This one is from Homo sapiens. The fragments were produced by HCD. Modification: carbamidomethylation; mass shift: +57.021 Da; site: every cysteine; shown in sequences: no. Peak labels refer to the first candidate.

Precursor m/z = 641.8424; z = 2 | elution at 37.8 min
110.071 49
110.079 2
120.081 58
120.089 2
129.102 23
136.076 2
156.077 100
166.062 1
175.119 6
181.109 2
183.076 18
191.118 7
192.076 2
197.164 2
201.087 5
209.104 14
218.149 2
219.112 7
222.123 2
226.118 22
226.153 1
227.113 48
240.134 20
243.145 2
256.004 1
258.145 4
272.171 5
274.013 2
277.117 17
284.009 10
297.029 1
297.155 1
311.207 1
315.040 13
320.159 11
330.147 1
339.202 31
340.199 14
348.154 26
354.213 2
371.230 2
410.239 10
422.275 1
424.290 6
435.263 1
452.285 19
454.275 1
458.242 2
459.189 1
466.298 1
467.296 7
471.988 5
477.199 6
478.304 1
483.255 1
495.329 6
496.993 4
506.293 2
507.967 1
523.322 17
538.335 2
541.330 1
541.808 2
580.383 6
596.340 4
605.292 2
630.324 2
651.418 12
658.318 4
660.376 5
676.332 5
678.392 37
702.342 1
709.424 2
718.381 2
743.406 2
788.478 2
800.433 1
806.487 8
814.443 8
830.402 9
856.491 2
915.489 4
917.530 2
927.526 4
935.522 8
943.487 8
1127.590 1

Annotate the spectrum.
156.077 y1 +H, 227.113 y2 +A, 340.199 y3 +I, 678.392 y6 +PQI, 806.487 y7 +K, 935.522 y8 +E, 541.808 y9++ +F, 201.087 b2 +[Acetyl]-SA, 348.154 b3 +F, 477.199 b4 +E, 605.292 b5 +K, 702.342 b6 +P, 830.402 b7 +Q, 943.487 b8 +I, 209.104 y2-H2O, 183.076 b2-H2O, 330.147 b3-H2O, 459.189 b4-H2O, 320.159 a3, 915.489 a8, 191.118 internal AF-CO, 219.112 internal AF, 226.118 internal PQ, 226.153 internal KP, 240.134 internal EK-H2O, 258.145 internal EK, 277.117 internal FE, 339.202 internal PQI, 354.213 internal KPQ, 452.285 internal PQII, 467.296 internal KPQI, 483.255 internal EKPQ, 523.322 internal PQIIA, 110.071 imm H, 120.081 imm F

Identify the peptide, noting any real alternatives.
1. [Acetyl]-SAFEKPQIIAH: 99%